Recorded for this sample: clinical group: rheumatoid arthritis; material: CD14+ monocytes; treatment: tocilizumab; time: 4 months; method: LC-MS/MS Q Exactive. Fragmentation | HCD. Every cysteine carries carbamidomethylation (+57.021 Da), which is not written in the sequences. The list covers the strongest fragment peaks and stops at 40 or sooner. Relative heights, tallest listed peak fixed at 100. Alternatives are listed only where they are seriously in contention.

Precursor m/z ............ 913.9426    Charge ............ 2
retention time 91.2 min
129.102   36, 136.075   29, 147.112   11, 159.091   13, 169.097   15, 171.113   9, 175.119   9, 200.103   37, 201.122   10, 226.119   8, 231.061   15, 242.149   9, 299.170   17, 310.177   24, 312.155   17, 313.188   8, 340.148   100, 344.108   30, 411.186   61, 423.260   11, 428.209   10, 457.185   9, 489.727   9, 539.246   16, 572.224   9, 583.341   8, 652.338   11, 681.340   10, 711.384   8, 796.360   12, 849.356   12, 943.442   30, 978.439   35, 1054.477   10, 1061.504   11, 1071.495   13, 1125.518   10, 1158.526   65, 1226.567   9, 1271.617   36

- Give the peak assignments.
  {"147.112": "y1", "310.177": "y2", "423.260": "y3", "681.340": "y5", "796.360": "y6", "943.442": "y7", "1071.495": "y8", "1158.526": "y9", "1271.617": "y10", "428.209": "b4", "129.102": "y1-H2O", "1054.477": "y8-NH3", "340.148": "b3-NH3", "411.186": "b4-NH3", "539.246": "b5-NH3", "652.338": "b6-NH3", "171.113": "VA internal", "200.103": "AQ internal", "201.122": "LS internal", "242.149": "QL internal", "299.170": "VAQ internal", "313.188": "AQL internal", "136.075": "immonium Y"}

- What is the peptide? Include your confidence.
  * QEVAQLSQFDEELYK | 99%

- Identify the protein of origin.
  Serine--tRNA ligase, cytoplasmic (SARS1, P49591), residues 235 to 249.

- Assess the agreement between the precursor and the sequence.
  We calculate m/z 913.9440, so the error is -1.5 ppm.

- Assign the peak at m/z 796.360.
  At m/z 796.360 the ion is y6, which denotes the last 6 residues (DEELYK), charge 1+.

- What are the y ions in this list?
  y1, y2, y3, y5, y6, y7, y8, y9 and y10.